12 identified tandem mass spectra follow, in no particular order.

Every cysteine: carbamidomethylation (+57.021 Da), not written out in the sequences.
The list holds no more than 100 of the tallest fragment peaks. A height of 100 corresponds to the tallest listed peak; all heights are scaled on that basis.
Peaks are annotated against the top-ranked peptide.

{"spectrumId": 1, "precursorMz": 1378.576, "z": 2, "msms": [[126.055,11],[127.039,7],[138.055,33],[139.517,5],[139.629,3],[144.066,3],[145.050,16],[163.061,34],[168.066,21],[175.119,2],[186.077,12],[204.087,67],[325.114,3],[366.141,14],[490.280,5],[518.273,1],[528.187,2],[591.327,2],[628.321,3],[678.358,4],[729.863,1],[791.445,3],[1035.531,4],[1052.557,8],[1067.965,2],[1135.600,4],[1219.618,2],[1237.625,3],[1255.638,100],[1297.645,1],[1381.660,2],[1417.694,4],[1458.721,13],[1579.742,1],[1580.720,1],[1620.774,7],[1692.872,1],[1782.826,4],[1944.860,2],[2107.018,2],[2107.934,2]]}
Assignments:
  175.119 y1
  490.280 y4
  591.327 y5
  678.358 y6
  791.445 y7
  138.055 ox HexNAc fragment
  144.066 ox HexNAc fragment
  168.066 ox HexNAc-2H2O
  186.077 ox HexNAc-H2O
  204.087 ox HexNAc
  366.141 ox HexHexNAc
  628.321 Y1^2
  729.863 Y2^2
  1052.557 Y0
  1255.638 Y1
  1458.721 Y2
  1620.774 Y3
  1782.826 Y4
  1944.860 Y5
Rank 1: FN(+1702.58)ISTPAFR isolated at M+1
Estimated confidence: 0.90
Other candidates: nothing close
Elemental formula: C113H179N15O63; Intensity explained: 73%

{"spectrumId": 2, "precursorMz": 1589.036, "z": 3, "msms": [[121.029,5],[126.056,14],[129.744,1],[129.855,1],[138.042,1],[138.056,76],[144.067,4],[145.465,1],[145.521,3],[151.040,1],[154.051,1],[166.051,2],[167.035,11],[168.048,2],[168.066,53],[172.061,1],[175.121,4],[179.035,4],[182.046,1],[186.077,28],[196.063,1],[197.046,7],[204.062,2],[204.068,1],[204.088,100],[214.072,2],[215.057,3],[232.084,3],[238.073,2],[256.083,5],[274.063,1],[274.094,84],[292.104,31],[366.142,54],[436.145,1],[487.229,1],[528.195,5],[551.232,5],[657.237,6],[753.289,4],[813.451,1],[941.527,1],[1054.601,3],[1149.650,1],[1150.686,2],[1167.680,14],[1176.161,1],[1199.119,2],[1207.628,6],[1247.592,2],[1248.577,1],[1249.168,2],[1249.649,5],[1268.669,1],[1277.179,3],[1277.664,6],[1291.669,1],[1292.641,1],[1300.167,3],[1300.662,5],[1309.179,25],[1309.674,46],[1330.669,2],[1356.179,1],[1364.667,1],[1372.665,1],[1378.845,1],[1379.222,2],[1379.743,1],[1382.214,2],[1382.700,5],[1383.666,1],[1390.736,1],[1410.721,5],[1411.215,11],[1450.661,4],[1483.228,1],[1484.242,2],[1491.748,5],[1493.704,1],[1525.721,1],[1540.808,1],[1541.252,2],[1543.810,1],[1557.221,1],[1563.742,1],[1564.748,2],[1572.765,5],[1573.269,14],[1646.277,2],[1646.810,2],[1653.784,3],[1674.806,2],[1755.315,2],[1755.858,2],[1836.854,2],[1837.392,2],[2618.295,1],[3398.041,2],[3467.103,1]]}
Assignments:
  175.121 y1
  551.232 y4
  753.289 y6
  1247.592 y11
  813.451 b7
  1054.601 b9
  1167.680 b10
  487.229 y4-64
  1149.650 b10-18
  138.056 ox HexNAc fragment
  144.067 ox HexNAc fragment
  168.066 ox HexNAc-2H2O
  186.077 ox HexNAc-H2O
  204.088 ox HexNAc
  366.142 ox HexHexNAc
  528.195 ox Hex2HexNAc
  1207.628 Y0^2
  1309.179 Y1^2
  1410.721 Y2^2
  1491.748 Y3^2
  1572.765 Y4^2
  1653.784 Y5^2
  1309.674 Y1^2 iso1
  1411.215 Y2^2 iso1
  1573.269 Y4^2 iso1
Rank 1: KIESINQQLLPLGNISDNM(+15.99)DR carrying about 2351 Da of N-glycan of unsettled composition
Estimated confidence: 0.90
Other candidates: nothing close

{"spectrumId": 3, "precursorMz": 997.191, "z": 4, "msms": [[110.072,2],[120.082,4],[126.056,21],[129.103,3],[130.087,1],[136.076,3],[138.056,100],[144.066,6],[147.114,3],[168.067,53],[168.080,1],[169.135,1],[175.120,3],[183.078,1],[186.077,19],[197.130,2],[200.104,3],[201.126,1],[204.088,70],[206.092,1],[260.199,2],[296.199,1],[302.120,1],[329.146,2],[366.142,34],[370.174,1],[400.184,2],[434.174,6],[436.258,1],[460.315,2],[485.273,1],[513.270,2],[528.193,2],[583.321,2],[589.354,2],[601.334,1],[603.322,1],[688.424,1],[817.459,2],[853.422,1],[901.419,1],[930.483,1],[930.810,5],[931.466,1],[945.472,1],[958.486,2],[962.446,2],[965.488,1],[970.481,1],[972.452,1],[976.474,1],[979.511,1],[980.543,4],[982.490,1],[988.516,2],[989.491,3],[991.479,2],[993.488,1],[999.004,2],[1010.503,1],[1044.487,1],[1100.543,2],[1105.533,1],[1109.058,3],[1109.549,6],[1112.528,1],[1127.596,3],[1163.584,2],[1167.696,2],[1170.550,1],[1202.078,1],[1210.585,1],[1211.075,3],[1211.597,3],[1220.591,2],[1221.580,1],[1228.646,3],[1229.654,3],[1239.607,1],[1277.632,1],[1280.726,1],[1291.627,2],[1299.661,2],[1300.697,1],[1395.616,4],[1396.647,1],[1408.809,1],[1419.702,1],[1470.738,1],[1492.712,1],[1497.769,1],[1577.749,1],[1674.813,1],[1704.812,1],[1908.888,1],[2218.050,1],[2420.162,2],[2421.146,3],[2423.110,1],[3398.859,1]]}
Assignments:
  147.114 y1
  260.199 y2
  460.315 y4
  589.354 y5
  688.424 y6
  817.459 y7
  980.543 y8
  1127.596 y9
  1228.646 y10
  1299.661 y11
  1470.738 y13
  1704.812 y15
  200.104 b2
  329.146 b3
  400.184 b4
  513.270 b5
  129.103 y1-18
  130.087 y1-17
  1211.597 y10-17
  183.078 b2-17
  485.273 a5
  138.056 ox HexNAc fragment
  144.066 ox HexNAc fragment
  168.067 ox HexNAc-2H2O
  186.077 ox HexNAc-H2O
  204.088 ox HexNAc
  366.142 ox HexHexNAc
  528.193 ox Hex2HexNAc
  1109.058 Y0^2
  1210.585 Y1^2
  2420.162 Y1
  201.126 internal-LS
  120.082 imm F
  136.076 imm Y
  1229.654 y10 iso1
  2421.146 Y1 iso1
Rank 1: AQEALSM(+15.99)GNATFYEVESILK, glycosylated (about 1769 Da of glycan, composition uncertain)
Estimated confidence: 0.90
Other candidates: nothing close

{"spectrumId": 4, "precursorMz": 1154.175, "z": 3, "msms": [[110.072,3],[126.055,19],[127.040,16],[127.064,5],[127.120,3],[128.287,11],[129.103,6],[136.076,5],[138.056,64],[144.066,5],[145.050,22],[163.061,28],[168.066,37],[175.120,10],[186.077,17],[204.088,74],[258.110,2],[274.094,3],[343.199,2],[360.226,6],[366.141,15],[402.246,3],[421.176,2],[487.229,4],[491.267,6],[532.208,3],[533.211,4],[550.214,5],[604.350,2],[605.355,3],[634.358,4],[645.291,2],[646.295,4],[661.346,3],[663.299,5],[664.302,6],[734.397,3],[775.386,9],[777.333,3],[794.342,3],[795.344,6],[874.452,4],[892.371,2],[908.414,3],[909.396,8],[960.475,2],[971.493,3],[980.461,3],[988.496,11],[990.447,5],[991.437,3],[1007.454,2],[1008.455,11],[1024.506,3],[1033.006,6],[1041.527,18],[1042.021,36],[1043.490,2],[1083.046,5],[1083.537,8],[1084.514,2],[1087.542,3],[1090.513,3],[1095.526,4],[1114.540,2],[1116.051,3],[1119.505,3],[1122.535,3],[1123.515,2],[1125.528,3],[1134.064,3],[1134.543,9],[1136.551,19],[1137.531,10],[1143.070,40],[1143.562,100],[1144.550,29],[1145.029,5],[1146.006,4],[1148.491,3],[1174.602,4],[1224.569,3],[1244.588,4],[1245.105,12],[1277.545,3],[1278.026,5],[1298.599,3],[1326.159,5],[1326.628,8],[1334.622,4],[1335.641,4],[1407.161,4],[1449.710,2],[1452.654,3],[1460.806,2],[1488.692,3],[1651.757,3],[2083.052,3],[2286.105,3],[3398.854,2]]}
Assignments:
  175.120 y1
  402.246 y3
  661.346 y5
  775.386 y6
  874.452 y7
  988.496 y8
  1174.602 y10
  1334.622 y11
  634.358 b5
  908.414 b7
  138.056 ox HexNAc fragment
  144.066 ox HexNAc fragment
  168.066 ox HexNAc-2H2O
  186.077 ox HexNAc-H2O
  204.088 ox HexNAc
  366.141 ox HexHexNAc
  1041.527 Y0^2
  1143.070 Y1^2
  1244.588 Y2^2
  343.199 internal-QTL
  487.229 internal-CVNI
  136.076 imm Y
  1042.021 Y0^2 iso1
  1143.562 Y1^2 iso1
Rank 1: KYQTLN(+1378.48)CSVNVNCVNIR
Estimated confidence: 0.90
Other candidates: nothing close
Elemental formula: C138H230N30O68S2; Intensity explained: 53%

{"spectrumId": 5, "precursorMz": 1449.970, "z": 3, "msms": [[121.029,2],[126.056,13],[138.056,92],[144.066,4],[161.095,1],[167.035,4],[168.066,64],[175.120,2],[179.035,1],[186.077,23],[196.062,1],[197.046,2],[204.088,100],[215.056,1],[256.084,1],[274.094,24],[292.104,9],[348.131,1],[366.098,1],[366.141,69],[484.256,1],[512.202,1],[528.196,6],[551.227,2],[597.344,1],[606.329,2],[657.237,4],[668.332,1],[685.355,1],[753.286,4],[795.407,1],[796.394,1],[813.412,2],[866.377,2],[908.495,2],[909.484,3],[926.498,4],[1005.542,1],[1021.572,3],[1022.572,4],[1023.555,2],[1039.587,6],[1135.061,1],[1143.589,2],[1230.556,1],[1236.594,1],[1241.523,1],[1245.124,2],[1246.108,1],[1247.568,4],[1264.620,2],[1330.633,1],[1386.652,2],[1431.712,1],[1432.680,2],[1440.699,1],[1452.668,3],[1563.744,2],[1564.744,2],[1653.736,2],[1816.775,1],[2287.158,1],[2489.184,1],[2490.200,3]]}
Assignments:
  175.120 y1
  551.227 y4
  753.286 y6
  866.377 y7
  1247.568 y11
  685.355 b6
  813.412 b7
  926.498 b8
  1039.587 b9
  1230.556 y11-17
  668.332 b6-17
  795.407 b7-18
  796.394 b7-17
  908.495 b8-18
  909.484 b8-17
  1021.572 b9-18
  1022.572 b9-17
  138.056 ox HexNAc fragment
  144.066 ox HexNAc fragment
  168.066 ox HexNAc-2H2O
  186.077 ox HexNAc-H2O
  204.088 ox HexNAc
  274.094 ox NeuAc-H2O
  292.104 ox NeuAc
  366.141 ox HexHexNAc
  512.202 ox HexHexNAcFuc
  528.196 ox Hex2HexNAc
  657.237 ox HexHexNAcNeuAc
  1143.589 Y0^2
  1245.124 Y1^2
  484.256 internal-INQQ
Rank 1: IESINQQLLPLGN(+2059.73)ISDNM(+15.99)DR isolated at M+2
Estimated confidence: 0.90
Other candidates: nothing close
Elemental formula: C174H289N33O92S; Intensity explained: 87%

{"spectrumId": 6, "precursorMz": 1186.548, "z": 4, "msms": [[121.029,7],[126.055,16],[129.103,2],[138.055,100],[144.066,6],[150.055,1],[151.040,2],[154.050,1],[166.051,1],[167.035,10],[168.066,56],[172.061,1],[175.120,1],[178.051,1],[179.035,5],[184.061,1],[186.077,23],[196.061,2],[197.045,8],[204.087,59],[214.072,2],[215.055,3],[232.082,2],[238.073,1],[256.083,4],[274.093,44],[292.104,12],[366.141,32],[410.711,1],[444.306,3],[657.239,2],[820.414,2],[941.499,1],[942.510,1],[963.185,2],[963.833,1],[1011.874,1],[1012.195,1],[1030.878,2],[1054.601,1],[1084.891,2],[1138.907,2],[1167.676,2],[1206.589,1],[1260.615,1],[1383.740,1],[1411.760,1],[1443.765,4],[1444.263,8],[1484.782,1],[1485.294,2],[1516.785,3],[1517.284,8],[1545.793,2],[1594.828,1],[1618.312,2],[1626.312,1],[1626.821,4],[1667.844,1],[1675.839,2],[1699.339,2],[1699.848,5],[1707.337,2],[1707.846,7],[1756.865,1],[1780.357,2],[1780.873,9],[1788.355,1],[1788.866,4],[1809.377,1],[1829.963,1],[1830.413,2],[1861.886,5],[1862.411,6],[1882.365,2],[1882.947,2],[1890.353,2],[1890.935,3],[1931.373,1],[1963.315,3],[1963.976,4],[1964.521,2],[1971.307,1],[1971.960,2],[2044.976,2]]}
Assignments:
  175.120 y1
  444.306 y3
  820.414 y6
  410.711 y6^2
  1054.601 b9
  1167.676 b10
  138.055 ox HexNAc fragment
  144.066 ox HexNAc fragment
  168.066 ox HexNAc-2H2O
  186.077 ox HexNAc-H2O
  204.087 ox HexNAc
  274.093 ox NeuAc-H2O
  292.104 ox NeuAc
  366.141 ox HexHexNAc
  657.239 ox HexHexNAcNeuAc
  1443.765 Y1^2
  1516.785 Y1+Fuc^2
  1444.263 Y1^2 iso1
  1517.284 Y1+Fuc^2 iso1
Rank 1: KIESINQQLLPLGN(+2059.73)ISDNM(+15.99)DRIR
Estimated confidence: 0.90
Other candidates: nothing close
Elemental formula: C192H324N40O95S; Intensity explained: 67%

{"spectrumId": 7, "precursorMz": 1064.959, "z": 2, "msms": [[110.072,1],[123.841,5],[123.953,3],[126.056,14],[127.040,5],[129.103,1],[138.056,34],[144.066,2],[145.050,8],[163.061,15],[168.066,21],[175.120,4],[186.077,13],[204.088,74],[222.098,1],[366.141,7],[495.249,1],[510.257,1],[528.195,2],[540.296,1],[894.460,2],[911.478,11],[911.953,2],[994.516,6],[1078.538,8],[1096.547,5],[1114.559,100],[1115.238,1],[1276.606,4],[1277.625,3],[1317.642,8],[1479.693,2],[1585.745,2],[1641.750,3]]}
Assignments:
  175.120 y1
  540.296 y4
  138.056 ox HexNAc fragment
  144.066 ox HexNAc fragment
  168.066 ox HexNAc-2H2O
  186.077 ox HexNAc-H2O
  204.088 ox HexNAc
  366.141 ox HexHexNAc
  528.195 ox Hex2HexNAc
  911.478 Y0
  1114.559 Y1
  1317.642 Y2
  1479.693 Y3
  1641.750 Y4
Rank 1: N(+1216.42)GSLFAFR isolated at M+1
Estimated confidence: 0.90
Other candidates: nothing close
Elemental formula: C88H138N14O46; Intensity explained: 76%

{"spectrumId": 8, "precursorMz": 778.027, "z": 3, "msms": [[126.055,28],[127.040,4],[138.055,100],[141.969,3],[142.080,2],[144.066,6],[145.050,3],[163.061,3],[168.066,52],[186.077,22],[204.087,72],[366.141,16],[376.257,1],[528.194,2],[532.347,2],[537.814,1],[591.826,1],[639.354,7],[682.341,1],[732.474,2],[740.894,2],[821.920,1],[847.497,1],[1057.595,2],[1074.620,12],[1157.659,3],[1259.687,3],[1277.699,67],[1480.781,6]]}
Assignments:
  376.257 y3
  532.347 y5
  732.474 y7
  847.497 y8
  682.341 b7-17
  138.055 ox HexNAc fragment
  144.066 ox HexNAc fragment
  168.066 ox HexNAc-2H2O
  186.077 ox HexNAc-H2O
  204.087 ox HexNAc
  366.141 ox HexHexNAc
  528.194 ox Hex2HexNAc
  537.814 Y0^2
  639.354 Y1^2
  740.894 Y2^2
  821.920 Y3^2
  1074.620 Y0
  1277.699 Y1
  1480.781 Y2
Rank 1: LN(+1257.45)DTVGVTKK
Estimated confidence: 0.90
Other candidates: nothing close
Elemental formula: C94H162N16O51; Intensity explained: 88%

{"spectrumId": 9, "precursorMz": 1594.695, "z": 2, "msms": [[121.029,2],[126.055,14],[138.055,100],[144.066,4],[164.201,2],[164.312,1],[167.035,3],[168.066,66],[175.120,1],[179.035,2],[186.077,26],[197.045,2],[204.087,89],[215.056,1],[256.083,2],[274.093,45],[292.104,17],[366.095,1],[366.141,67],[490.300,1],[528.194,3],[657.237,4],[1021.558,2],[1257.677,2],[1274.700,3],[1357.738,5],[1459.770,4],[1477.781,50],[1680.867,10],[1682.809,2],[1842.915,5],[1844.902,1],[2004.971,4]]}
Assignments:
  175.120 y1
  490.300 y4
  138.055 ox HexNAc fragment
  144.066 ox HexNAc fragment
  168.066 ox HexNAc-2H2O
  186.077 ox HexNAc-H2O
  204.087 ox HexNAc
  274.093 ox NeuAc-H2O
  292.104 ox NeuAc
  366.141 ox HexHexNAc
  528.194 ox Hex2HexNAc
  657.237 ox HexHexNAcNeuAc
  1274.700 Y0
  1477.781 Y1
  1680.867 Y2
  1842.915 Y3
  2004.971 Y4
Rank 1: EVIDTN(+1913.68)LTTLR
Estimated confidence: 0.90
Other candidates: nothing close
Elemental formula: C127H214N20O73; Intensity explained: 91%

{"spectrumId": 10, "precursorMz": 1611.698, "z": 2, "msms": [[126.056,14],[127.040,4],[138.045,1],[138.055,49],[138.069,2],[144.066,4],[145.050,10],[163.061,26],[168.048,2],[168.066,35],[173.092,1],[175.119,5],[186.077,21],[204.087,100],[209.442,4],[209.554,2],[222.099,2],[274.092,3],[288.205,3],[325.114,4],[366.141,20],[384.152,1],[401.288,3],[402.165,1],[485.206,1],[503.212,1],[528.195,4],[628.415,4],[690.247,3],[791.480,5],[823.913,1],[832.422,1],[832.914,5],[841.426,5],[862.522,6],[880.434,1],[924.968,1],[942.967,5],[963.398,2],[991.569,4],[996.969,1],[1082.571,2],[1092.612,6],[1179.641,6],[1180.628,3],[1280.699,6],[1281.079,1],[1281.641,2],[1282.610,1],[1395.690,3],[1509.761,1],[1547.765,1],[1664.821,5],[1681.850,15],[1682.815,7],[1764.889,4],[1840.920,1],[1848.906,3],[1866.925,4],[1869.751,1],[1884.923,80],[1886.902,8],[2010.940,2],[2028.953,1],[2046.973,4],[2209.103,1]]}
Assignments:
  175.119 y1
  288.205 y2
  401.288 y3
  628.415 y5
  791.480 y6
  862.522 y7
  991.569 y8
  1092.612 y9
  1179.641 y10
  1280.699 y11
  1509.761 y13
  173.092 b2
  402.165 b4
  503.212 b5
  384.152 b4-18
  485.206 b5-18
  138.055 ox HexNAc fragment
  144.066 ox HexNAc fragment
  168.066 ox HexNAc-2H2O
  186.077 ox HexNAc-H2O
  204.087 ox HexNAc
  366.141 ox HexHexNAc
  528.195 ox Hex2HexNAc
  841.426 Y0^2
  942.967 Y1^2
  1681.850 Y0
  1884.923 Y1
Rank 1: TAN(+1540.53)DTSTEAYNLLLR
Estimated confidence: 0.90
Other candidates: nothing close
Elemental formula: C129H212N22O72; Intensity explained: 73%

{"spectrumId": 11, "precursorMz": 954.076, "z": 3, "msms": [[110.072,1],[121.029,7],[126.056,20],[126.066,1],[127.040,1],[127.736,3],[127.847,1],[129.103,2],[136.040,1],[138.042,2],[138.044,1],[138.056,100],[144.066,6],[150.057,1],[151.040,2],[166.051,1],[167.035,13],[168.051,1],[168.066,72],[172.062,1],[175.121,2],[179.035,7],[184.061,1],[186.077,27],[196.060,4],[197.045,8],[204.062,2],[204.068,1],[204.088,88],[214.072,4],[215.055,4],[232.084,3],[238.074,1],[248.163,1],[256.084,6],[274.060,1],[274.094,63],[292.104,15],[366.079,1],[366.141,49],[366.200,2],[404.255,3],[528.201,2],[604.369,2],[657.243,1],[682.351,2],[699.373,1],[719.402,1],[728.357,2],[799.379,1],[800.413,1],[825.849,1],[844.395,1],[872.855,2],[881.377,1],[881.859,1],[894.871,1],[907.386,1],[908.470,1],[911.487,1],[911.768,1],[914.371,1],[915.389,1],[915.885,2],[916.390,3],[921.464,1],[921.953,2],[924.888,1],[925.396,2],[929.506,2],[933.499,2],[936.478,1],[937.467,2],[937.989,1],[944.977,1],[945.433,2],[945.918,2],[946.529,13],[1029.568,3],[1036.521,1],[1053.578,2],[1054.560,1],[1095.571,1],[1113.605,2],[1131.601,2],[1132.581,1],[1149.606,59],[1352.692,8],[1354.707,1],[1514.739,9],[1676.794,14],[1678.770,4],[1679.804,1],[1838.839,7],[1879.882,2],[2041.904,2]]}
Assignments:
  248.163 y2
  404.255 y4
  604.369 y6
  719.402 y7
  699.373 b7
  800.413 b8
  129.103 y1-18
  682.351 b7-17
  138.056 ox HexNAc fragment
  144.066 ox HexNAc fragment
  168.066 ox HexNAc-2H2O
  186.077 ox HexNAc-H2O
  204.088 ox HexNAc
  274.094 ox NeuAc-H2O
  292.104 ox NeuAc
  366.141 ox HexHexNAc
  528.201 ox Hex2HexNAc
  657.243 ox HexHexNAcNeuAc
  946.529 Y0
  1149.606 Y1
  1352.692 Y2
  1514.739 Y3
  1676.794 Y4
  1838.839 Y5
Rank 1: LN(+1913.68)DTVGVTK
Estimated confidence: 0.90
Other candidates: nothing close
Elemental formula: C113H190N16O68; Intensity explained: 76%

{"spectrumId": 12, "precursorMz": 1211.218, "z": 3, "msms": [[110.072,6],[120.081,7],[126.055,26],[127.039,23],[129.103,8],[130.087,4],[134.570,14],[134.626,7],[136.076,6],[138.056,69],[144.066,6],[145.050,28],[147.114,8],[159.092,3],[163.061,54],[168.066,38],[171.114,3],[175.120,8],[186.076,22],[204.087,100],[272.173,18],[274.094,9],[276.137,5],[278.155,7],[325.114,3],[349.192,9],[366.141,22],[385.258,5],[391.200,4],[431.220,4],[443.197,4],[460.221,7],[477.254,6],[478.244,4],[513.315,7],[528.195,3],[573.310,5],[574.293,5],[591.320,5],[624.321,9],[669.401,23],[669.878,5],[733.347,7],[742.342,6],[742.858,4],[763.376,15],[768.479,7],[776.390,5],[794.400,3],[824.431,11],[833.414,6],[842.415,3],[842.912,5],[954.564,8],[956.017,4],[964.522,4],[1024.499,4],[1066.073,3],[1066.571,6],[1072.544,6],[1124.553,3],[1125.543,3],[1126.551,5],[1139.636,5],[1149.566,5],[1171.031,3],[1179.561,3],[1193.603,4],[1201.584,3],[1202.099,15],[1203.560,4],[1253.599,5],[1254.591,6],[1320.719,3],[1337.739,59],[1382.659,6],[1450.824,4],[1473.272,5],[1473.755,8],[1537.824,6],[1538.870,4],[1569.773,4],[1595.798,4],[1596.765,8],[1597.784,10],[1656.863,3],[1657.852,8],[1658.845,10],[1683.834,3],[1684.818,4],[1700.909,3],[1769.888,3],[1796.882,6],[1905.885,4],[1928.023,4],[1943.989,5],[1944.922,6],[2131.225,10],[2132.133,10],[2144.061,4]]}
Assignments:
  175.120 y1
  272.173 y2
  385.258 y3
  513.315 y4
  669.401 y6
  768.479 y7
  954.564 y8
  1139.636 y10
  1337.739 y12
  1450.824 y13
  1700.909 y15
  391.200 b3
  591.320 b5
  1656.863 b15
  1320.719 y12-17
  460.221 b4-18
  573.310 b5-18
  574.293 b5-17
  138.056 ox HexNAc fragment
  144.066 ox HexNAc fragment
  168.066 ox HexNAc-2H2O
  186.076 ox HexNAc-H2O
  204.087 ox HexNAc
  366.141 ox HexHexNAc
  528.195 ox Hex2HexNAc
  964.522 Y0^2
  1066.073 Y1^2
  1928.023 Y0
  136.076 imm Y
  159.092 imm W
  1066.571 Y1^2 iso1
Rank 1: LN(+1702.58)YSLPTGQWVGVQLPR isolated at M+1
Estimated confidence: 0.90
Other candidates: nothing close
Elemental formula: C153H244N26O74; Intensity explained: 47%

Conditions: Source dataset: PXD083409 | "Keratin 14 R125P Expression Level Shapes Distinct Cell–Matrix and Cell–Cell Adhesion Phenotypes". The biological source of the sample is Homo sapiens. Cells grown 72 h, crosslinked with DTBP, lysed in RIPA, cell bodies washed off, adhesion complexes scraped, acetone-precipitated, in-gel trypsin digested; nanoLC-MS/MS (UltiMate 3000, Q Exactive HF, 60 min gradient), Mascot/Scaffold spectral counting. The peptides result from digestion with trypsin. Spectrometer: Q Exactive HF.